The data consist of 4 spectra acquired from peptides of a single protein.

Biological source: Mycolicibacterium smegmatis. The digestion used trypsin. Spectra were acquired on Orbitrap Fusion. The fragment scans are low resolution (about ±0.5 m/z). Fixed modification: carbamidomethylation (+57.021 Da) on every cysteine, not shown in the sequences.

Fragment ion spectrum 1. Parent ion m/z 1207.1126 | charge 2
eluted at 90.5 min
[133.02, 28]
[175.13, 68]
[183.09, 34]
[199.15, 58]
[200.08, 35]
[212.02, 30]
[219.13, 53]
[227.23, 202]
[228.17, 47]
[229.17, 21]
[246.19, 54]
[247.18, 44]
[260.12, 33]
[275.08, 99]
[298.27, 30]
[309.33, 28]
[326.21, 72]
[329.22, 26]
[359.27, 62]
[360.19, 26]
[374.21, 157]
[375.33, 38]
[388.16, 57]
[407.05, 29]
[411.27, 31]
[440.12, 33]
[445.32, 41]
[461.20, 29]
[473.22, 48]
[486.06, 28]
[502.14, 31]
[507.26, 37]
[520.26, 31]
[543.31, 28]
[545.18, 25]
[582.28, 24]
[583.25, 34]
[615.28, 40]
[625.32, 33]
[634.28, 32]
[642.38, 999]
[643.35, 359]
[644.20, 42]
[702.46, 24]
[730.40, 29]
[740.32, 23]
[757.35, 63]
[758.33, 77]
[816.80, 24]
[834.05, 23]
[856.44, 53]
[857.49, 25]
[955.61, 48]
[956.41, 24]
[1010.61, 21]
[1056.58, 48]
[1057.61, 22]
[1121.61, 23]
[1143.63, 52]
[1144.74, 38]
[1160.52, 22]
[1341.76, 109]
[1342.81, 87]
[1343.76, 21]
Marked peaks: y1 at 175.13, y2 at 246.19, y3 at 359.27, y5 at 545.18, y6 at 642.38, y7 at 757.35, y8 at 856.44, y9 at 955.61, y10 at 1056.58, y11 at 1143.63, y13 at 1341.76, y16^2 at 834.05, b2 at 227.23, b3 at 374.21, b4 at 473.22, y6-17 at 625.32, y7-17 at 740.32, b5-18 at 615.28, b6-17 at 730.40, a2 at 199.15, a4 at 445.32, b3 isotope at 375.33, y6 isotope at 643.35, y8 isotope at 857.49, y9 isotope at 956.41, y10 isotope at 1057.61, y11 isotope at 1144.74, y13 isotope at 1342.81
Peptide: LIFVCNPNNPTSTVVDPGELAR [confident, 99%]

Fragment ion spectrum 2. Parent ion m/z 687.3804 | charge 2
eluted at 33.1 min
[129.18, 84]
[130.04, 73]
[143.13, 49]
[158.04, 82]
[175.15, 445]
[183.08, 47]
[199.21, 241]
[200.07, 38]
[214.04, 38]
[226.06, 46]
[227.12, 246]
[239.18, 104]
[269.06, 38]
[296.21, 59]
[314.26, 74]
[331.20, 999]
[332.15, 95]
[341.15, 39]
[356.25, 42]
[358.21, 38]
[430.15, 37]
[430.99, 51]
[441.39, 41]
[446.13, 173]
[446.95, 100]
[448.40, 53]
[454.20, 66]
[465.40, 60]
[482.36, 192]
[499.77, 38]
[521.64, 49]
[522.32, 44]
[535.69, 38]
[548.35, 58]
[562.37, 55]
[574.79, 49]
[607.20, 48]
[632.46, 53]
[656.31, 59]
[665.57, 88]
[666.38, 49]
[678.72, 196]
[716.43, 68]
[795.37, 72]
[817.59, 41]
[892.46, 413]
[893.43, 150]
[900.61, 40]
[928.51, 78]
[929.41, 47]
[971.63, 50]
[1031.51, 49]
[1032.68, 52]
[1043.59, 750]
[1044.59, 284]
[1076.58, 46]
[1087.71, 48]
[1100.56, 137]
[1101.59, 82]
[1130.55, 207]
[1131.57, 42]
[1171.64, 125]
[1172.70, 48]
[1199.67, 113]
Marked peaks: y1 at 175.15, y3 at 331.20, y4 at 446.13, y7 at 795.37, y8 at 892.46, b2 at 227.12, b4 at 482.36, b8 at 928.51, b9 at 1043.59, b10 at 1100.56, b11 at 1199.67, y1-17 at 158.04, y3-17 at 314.26, y9-17 at 1031.51, y10-17 at 1130.55, b4-17 at 465.40, b5-17 at 562.37, a2 at 199.21, a8 at 900.61, a11 at 1171.64, y8 isotope at 893.43, b8 isotope at 929.41, b9 isotope at 1044.59, b10 isotope at 1101.59, y10-17 isotope at 1131.57
Peptide: IIVRPYGEDGVR [confident, 99%]

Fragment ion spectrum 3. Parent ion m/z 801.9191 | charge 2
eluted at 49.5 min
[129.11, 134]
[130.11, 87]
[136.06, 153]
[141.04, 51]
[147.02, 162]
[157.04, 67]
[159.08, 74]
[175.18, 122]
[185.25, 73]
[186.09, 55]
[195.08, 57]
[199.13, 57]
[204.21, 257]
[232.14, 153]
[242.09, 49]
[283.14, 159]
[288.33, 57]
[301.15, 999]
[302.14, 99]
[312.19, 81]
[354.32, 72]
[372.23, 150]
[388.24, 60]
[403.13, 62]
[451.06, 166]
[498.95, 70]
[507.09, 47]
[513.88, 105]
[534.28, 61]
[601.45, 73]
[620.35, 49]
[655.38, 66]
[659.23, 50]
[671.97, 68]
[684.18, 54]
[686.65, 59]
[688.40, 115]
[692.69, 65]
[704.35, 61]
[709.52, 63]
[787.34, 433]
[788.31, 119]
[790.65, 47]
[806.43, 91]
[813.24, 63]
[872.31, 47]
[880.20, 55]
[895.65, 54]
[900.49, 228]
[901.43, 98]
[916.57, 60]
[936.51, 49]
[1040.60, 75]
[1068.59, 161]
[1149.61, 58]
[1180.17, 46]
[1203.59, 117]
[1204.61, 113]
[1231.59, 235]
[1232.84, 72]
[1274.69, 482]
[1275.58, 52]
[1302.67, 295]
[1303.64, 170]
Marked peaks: y1 at 147.02, y2 at 204.21, y3 at 301.15, y4 at 372.23, b5 at 601.45, b7 at 787.34, b8 at 900.49, b10 at 1068.59, b11 at 1231.59, b12 at 1302.67, y1-18 at 129.11, y3-18 at 283.14, y4-18 at 354.32, b6-17 at 655.38, a10 at 1040.60, a11 at 1203.59, a12 at 1274.69, immonium Y at 136.06, b7 isotope at 788.31, b8 isotope at 901.43, b12 isotope at 1303.64
Peptide: LRAEMADLPAYAPGK [confident, 98%]

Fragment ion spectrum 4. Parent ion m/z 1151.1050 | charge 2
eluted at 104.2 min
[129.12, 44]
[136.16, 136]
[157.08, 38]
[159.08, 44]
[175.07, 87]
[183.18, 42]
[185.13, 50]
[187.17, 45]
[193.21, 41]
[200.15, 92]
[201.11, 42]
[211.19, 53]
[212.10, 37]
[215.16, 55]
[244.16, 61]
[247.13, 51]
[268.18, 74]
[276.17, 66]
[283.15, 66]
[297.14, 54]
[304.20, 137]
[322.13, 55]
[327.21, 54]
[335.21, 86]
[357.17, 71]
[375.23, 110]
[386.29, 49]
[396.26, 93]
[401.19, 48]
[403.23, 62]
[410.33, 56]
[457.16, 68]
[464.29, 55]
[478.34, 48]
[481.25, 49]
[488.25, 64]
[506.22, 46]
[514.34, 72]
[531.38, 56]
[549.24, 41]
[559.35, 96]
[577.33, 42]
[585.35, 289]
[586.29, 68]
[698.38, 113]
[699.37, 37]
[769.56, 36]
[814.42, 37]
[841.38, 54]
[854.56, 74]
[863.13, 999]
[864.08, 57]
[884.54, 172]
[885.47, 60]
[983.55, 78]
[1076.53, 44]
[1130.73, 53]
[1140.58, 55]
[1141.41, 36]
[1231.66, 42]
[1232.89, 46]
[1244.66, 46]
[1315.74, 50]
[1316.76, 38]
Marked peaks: y1 at 175.07, y2 at 304.20, y3 at 375.23, y4 at 488.25, y5 at 585.35, y6 at 698.38, y7 at 884.54, y8 at 983.55, y9 at 1130.73, y10 at 1244.66, y11 at 1315.74, y14^2 at 814.42, y15^2 at 863.13, b3 at 200.15, b5 at 464.29, b6 at 577.33, y1-18 at 157.08, y3-18 at 357.17, b6-18 at 559.35, a4 at 335.21, a6 at 549.24, immonium Y at 136.16, immonium W at 159.08, y5 isotope at 586.29, y6 isotope at 699.37, y7 isotope at 885.47, y11 isotope at 1316.76
Peptide: AAGYTLPPSQANFVWLPLAER [confident, 99%]

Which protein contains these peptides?
Aromatic amino acid aminotransferase (pat, A0R5X8).

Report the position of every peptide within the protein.
LRAEMADLPAYAPGK (5-19), LIFVCNPNNPTSTVVDPGELAR (147-168), AAGYTLPPSQANFVWLPLAER (284-304), IIVRPYGEDGVR (317-328).

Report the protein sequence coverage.
They account for 70 of the protein's 361 residues (19%).